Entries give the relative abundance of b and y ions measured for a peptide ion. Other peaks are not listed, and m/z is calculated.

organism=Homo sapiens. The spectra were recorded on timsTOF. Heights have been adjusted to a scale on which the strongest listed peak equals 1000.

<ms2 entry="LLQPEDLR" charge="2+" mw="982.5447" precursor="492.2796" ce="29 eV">
<mz>227.175 288.203 355.234 532.273 629.325 757.384 870.468</mz>
<i>853 836 664 705 1000 820 238</i>
<ion>"b(2)" "y(2)" "b(3)" "y(4)" "y(5)" "y(6)" "y(7)"</ion>
</ms2>

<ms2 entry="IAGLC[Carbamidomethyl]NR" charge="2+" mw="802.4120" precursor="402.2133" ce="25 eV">
<mz>289.162 449.193 515.265 562.277 619.298 690.335</mz>
<i>260 237 156 350 919 1000</i>
<ion>"y(2)" "y(3)" "b(5)" "y(4)" "y(5)" "y(6)"</ion>
</ms2>

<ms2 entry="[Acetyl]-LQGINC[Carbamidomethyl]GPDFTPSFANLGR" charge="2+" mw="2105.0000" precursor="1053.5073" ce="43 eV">
<mz>232.140 284.160 341.182 345.224 454.266 459.267 530.305 568.309 677.373 728.340 764.405 785.361 861.458 882.414 962.505 997.441 1109.574 1144.509 1245.557 1321.654 1378.675 1576.710 1652.749</mz>
<i>387 323 1000 245 441 250 397 284 422 191 260 343 265 245 211 201 319 225 265 412 279 235 177</i>
<ion>"y(2)" "b(2)" "b(3)" "y(3)" "b(4)" "y(4)" "y(5)" "b(5)" "y(6)" "b(6)" "y(7)" "b(7)" "y(8)" "b(8)" "y(9)" "b(9)" "y(10)" "b(10)" "b(11)" "y(12)" "y(13)" "b(14)" "y(15)"</ion>
</ms2>

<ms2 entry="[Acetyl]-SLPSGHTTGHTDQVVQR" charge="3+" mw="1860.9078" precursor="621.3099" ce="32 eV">
<mz>340.187 402.246 423.227 491.757 501.314 520.268 559.765 570.791 621.299 621.315 629.373 681.308 689.845 718.355 722.347 730.842 744.400 761.871 780.376 810.398 823.394 845.448 866.940 982.506 1039.528 1140.576 1241.623</mz>
<i>202 182 223 198 113 221 145 361 441 1000 246 163 216 239 85 166 152 110 287 471 214 186 154 108 149 108 76</i>
<ion>"b(3)" "y(3)" "y(7)^2+" "y(8)^2+" "y(4)" "y(9)^2+" "b(11)^2+" "y(10)^2+" "b(6)" "y(11)^2+" "y(5)" "b(13)^2+" "y(12)^2+" "y(13)^2+" "b(7)" "b(14)^2+" "y(6)" "y(14)^2+" "b(15)^2+" "y(15)^2+" "b(8)" "y(7)" "y(16)^2+" "y(8)" "y(9)" "y(10)" "y(11)"</ion>
</ms2>

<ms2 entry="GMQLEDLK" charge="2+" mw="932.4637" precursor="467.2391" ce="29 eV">
<mz>260.197 317.128 375.224 430.212 504.266 617.350 745.409</mz>
<i>899 540 237 568 360 525 1000</i>
<ion>"y(2)" "b(3)" "y(3)" "b(4)" "y(4)" "y(5)" "y(6)"</ion>
</ms2>

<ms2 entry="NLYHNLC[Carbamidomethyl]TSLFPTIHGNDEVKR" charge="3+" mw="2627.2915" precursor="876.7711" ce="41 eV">
<mz>391.198 402.282 458.211 477.741 528.257 531.325 534.283 552.251 584.807 633.333 642.299 646.352 682.327 706.868 730.853 755.383 806.926 817.416 906.448 937.465 954.475 991.981 994.007 1016.462 1049.494 1051.028 1067.559 1103.494 1114.016 1119.558 1216.578 1227.597 1265.660 1363.646 1412.728</mz>
<i>455 273 485 345 291 558 345 1000 812 648 727 291 558 630 606 461 830 327 606 630 467 376 436 491 582 327 273 321 424 491 194 455 406 158 206</i>
<ion>"b(3)" "y(3)" "b(7)^2+" "y(8)^2+" "b(4)" "y(4)" "y(9)^2+" "b(9)^2+" "y(10)^2+" "y(11)^2+" "b(5)" "y(5)" "b(11)^2+" "y(12)^2+" "b(12)^2+" "b(6)" "y(14)^2+" "y(7)" "b(15)^2+" "y(16)^2+" "y(8)" "b(17)^2+" "y(17)^2+" "b(8)" "b(18)^2+" "y(18)^2+" "y(9)" "b(9)" "b(19)^2+" "y(19)^2+" "b(10)" "b(21)^2+" "y(11)" "b(11)" "y(12)"</ion>
</ms2>

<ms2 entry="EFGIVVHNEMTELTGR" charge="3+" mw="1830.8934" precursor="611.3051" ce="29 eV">
<mz>446.272 575.315 594.277 643.812 676.362 693.346 749.888 778.398 807.403 829.398 851.933 936.445 1187.547</mz>
<i>686 573 930 482 413 1000 448 979 315 308 790 657 322</i>
<ion>"y(4)" "y(5)" "y(10)^2+" "y(11)^2+" "y(6)" "y(12)^2+" "y(13)^2+" "y(14)^2+" "y(7)" "b(15)^2+" "y(15)^2+" "y(8)" "y(10)"</ion>
</ms2>

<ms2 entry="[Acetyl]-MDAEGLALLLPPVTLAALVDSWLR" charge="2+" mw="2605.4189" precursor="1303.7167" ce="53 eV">
<mz>659.271 730.308 843.392 956.476 959.531 1069.560 1537.874</mz>
<i>1000 785 570 516 430 280 828</i>
<ion>"b(6)" "b(7)" "b(8)" "b(9)" "y(8)" "b(10)" "y(14)"</ion>
</ms2>